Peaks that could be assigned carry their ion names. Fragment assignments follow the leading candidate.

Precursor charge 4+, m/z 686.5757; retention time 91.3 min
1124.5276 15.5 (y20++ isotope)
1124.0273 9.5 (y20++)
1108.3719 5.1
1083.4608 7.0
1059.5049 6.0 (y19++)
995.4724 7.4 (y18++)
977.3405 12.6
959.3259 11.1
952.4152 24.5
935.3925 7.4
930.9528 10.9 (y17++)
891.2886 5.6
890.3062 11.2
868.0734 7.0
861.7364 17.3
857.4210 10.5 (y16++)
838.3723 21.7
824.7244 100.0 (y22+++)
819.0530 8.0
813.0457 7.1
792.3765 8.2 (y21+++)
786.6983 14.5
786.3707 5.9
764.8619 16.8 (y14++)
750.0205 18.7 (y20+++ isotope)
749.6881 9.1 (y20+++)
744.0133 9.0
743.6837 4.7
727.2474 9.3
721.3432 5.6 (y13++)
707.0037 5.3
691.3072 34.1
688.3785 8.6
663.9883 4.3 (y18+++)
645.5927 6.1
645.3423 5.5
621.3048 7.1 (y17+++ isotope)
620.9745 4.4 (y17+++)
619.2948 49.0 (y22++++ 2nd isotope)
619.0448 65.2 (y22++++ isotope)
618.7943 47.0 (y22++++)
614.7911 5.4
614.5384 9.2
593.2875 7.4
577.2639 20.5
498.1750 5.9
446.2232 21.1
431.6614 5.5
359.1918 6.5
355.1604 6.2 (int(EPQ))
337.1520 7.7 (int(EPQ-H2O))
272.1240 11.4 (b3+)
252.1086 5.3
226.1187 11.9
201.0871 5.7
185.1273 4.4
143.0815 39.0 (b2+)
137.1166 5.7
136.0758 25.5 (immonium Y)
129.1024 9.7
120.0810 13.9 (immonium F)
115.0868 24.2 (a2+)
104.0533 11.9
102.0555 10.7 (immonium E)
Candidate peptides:
1) AAEPQEQEFGKSAWIRDYSSGGSSR: probable
Modifications: none
Formula: C117H175N35O42
Explained intensity: 58%
Bond coverage: 10 of 24
Protein match: 182 kDa tankyrase-1-binding protein (TNKS1BP1, Q9C0C2)
Residues: 944-968
Organism: Homo sapiens
Neutral mass: 2742.274 Da

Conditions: The sample under study is from Homo sapiens. Sample conditions: material: FFPE prostate tissue; extract: whole cell protein extract; method: super-SILAC spike-in, SAX fractionation, Q Exactive. For digestion, trypsin was used. Acquired with HCD fragmentation.